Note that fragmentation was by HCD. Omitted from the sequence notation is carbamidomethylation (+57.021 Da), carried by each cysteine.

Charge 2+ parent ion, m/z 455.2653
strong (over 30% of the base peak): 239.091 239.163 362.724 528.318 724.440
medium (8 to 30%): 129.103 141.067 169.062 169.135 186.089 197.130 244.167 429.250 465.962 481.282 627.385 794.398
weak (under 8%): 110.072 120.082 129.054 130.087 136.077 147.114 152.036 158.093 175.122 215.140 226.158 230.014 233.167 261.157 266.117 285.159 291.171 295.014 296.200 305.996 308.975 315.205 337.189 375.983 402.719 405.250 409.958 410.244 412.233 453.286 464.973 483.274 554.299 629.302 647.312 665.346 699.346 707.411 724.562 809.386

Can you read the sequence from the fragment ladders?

The precursor ion at m/z 455.2653 carries charge 2+, so its neutral mass is 908.516 Da.

Starting from water plus a proton (19.018), the y series reads from the C-terminus:
y1 147.114: +128.096 = K
y2 244.167: +97.053 = P
y3 315.205: +71.038 = A
y4 429.250: +114.045 = N
y5 528.318: +99.068 = V
y6 627.385: +99.067 = V
y7 724.440: +97.055 = P
Beyond the last y ion, up to the whole peptide (MH+): 185.08 = a gap (could be A + N, or G + Q, in either order)

b-ion series, N-terminus onward, starting at 1.007 (a proton):
b2 186.089: +185.082 = a gap (could be A + N, or G + Q, in either order)
b(n) 481.282: +295.193 = residues left unassigned

That gives [185.082]PVVNAPK; these steps do not settle the rest.

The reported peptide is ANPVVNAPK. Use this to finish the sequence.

- AN: calculated 185.080, observed 185.082
Whole peptide: calculated 908.508 Da, measured 908.516.

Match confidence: almost certain, 99%
Matched peaks: 147.114 y1; 244.167 y2; 315.205 y3; 429.250 y4; 528.318 y5; 627.385 y6; 724.440 y7; 362.724 y7(2+); 186.089 b2; 481.282 b5; 129.103 y1-H2O; 130.087 y1-NH3; 226.158 y2-H2O; 707.411 y7-NH3; 169.062 b2-NH3; 266.117 b3-NH3; 158.093 a2; 453.286 a5; 169.135 PV-CO internal; 197.130 PV internal; 285.159 VNA internal; 296.200 PVV internal; 410.244 NPVV internal